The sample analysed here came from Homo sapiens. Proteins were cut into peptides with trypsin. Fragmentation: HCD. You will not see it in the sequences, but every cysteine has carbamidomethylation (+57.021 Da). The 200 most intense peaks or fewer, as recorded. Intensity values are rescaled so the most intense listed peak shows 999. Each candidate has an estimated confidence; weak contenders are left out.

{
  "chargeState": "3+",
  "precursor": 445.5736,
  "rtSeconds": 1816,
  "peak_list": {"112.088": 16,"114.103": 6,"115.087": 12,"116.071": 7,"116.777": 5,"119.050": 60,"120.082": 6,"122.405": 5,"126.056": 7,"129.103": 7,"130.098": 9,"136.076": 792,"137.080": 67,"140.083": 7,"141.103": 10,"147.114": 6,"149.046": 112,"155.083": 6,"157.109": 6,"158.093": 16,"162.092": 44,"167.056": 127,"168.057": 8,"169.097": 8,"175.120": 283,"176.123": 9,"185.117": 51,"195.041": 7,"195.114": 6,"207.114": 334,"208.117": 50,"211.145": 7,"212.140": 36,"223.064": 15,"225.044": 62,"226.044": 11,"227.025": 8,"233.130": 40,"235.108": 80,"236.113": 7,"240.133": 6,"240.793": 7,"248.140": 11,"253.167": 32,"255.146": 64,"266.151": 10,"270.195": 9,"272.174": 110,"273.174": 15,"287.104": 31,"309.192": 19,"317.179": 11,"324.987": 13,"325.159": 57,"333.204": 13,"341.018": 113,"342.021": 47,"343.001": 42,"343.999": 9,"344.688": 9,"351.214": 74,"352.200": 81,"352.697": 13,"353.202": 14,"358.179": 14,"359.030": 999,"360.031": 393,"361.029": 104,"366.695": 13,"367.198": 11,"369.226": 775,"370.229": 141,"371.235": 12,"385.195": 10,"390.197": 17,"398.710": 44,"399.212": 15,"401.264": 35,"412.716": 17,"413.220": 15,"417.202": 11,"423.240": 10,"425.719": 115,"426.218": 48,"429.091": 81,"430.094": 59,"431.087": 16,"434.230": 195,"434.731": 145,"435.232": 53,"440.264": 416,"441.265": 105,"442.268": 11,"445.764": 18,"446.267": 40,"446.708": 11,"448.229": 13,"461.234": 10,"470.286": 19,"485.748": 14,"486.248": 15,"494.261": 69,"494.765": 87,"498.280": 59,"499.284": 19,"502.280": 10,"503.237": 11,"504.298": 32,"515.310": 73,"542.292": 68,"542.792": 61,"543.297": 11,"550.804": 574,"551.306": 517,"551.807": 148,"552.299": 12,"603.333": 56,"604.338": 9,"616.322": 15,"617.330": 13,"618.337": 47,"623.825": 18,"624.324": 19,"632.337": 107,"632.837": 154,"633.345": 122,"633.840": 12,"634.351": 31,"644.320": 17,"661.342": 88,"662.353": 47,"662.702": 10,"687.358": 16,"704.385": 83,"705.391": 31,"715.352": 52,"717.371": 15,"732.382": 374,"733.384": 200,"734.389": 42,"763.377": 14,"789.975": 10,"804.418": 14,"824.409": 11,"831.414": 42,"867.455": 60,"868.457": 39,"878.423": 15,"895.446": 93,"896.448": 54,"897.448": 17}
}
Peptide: AYLRNNYAPPR (confident)
Error: +7.4 ppm
Backbone bonds with an ion: 10 of 10
Ions assigned: [(112.09, "imm. R-NH3"), (136.08, "imm. Y"), (137.08, "imm. Y 13C"), (141.10, "internal AP-CO"), (157.11, "y1-H2O"), (158.09, "y1-NH3"), (169.10, "internal AP"), (175.12, "y1"), (176.12, "y1 13C"), (185.12, "y3++"), (195.11, "internal PP"), (207.11, "a2"), (208.12, "a2 13C"), (235.11, "b2"), (236.11, "b2 13C"), (255.15, "y2-NH3"), (266.15, "internal APP"), (270.20, "internal LR"), (272.17, "y2"), (273.17, "y2 13C"), (351.21, "y3-H2O"), (352.20, "y3-NH3"), (353.20, "y3-NH3 13C"), (358.18, "b6-NH3++"), (366.70, "b6++"), (367.20, "b6++ 13C"), (369.23, "y3"), (370.23, "y3 13C"), (371.24, "y3 13C2"), (385.20, "internal RNN"), (423.24, "y4-NH3"), (440.26, "y4"), (441.27, "y4 13C"), (442.27, "y4 13C2"), (448.23, "b7++"), (485.75, "y8-NH3++"), (486.25, "y8-NH3++ 13C"), (494.26, "y8++"), (498.28, "internal LRNN"), (499.28, "internal LRNN 13C"), (504.30, "b4"), (542.29, "y9-NH3++"), (542.79, "y9-NH3++ 13C"), (543.30, "y9-NH3++ 13C2"), (550.80, "y9++"), (551.31, "y9++ 13C"), (551.81, "y9++ 13C2"), (603.33, "y5"), (604.34, "y5 13C"), (618.34, "b5"), (623.83, "y10-NH3++"), (624.32, "y10-NH3++ 13C"), (632.34, "y10++"), (632.84, "y10++ 13C"), (704.39, "a6"), (705.39, "a6 13C"), (715.35, "b6-NH3"), (717.37, "y6"), (732.38, "b6"), (733.38, "b6 13C"), (734.39, "b6 13C2"), (831.41, "y7"), (867.46, "a7"), (868.46, "a7 13C"), (878.42, "b7-NH3"), (895.45, "b7"), (896.45, "b7 13C"), (897.45, "b7 13C2")]